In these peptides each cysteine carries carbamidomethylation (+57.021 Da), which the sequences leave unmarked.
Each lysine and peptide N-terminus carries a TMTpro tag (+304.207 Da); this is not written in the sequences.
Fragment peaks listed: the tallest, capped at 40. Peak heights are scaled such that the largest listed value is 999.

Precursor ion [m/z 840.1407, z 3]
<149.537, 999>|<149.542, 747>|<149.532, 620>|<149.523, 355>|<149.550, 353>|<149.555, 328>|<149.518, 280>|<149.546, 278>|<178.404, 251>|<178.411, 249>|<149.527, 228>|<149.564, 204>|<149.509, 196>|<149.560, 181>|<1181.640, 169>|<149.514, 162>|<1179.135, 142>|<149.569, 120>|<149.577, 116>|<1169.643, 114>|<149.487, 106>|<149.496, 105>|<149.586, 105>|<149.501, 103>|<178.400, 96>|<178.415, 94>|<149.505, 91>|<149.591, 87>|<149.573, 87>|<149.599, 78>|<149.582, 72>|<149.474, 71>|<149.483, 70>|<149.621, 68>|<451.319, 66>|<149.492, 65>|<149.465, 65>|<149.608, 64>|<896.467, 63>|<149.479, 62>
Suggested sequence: ALYEDVILQPGTQEALK, carrying a sodium ion in place of a proton (+21.982 Da) at an undetermined site, 0.30 / other, 0.70
Precursor neutral mass: 2517.400 Da
Peak assignments: y1 = 451.319; b5 = 896.467; y8 = 1169.643

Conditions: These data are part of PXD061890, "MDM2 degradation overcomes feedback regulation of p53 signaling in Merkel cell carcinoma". Sample species: Homo sapiens. The proteins underwent trypsin digestion. The measurements used Orbitrap Fusion Lumos as the mass spectrometer and HCD for fragmentation.